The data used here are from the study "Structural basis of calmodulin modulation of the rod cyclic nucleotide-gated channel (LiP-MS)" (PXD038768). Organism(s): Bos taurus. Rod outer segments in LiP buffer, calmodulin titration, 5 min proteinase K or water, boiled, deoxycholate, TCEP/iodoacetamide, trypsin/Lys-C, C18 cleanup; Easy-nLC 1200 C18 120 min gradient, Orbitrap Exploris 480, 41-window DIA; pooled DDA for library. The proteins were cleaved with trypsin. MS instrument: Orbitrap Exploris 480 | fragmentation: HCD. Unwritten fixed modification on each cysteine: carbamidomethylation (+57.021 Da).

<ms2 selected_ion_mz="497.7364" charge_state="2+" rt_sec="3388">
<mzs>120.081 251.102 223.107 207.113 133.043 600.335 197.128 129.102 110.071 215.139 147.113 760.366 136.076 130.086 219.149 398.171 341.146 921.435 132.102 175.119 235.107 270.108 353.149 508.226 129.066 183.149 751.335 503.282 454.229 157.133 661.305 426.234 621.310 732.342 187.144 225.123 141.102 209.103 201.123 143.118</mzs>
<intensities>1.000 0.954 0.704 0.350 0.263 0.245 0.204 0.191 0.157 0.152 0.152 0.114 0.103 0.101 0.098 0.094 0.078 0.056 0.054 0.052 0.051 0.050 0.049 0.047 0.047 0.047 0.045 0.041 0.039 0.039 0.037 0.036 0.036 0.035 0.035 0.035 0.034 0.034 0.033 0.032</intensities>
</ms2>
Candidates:
#1 SFCPGDALK - 0.90
Molecular formula: C43H67N11O14S
Theoretical neutral mass: 993.4590 Da
Precursor mass error: -0.7 ppm
Intensity explained: 45%
Backbone bonds with an ion: 4 of 8
Protein match: Oxygen-regulated protein 1 (RP1, Q8MJ05)
Location: 1143-1151
Measured neutral mass: 993.458 Da
Peptide ends: one end was not made by the enzyme
Stretches of unproven order: S1-F2, G5-L8
Explained peaks:
120.081 imm(F)
207.113 a2
133.043 imm(C(cam))
600.335 y6
129.102 y1-H2O
147.113 y1
760.366 y7
130.086 y1-NH3
341.146 int PGDA
235.107 b2
270.108 int PGD
503.282 y5
454.229 int PGDAL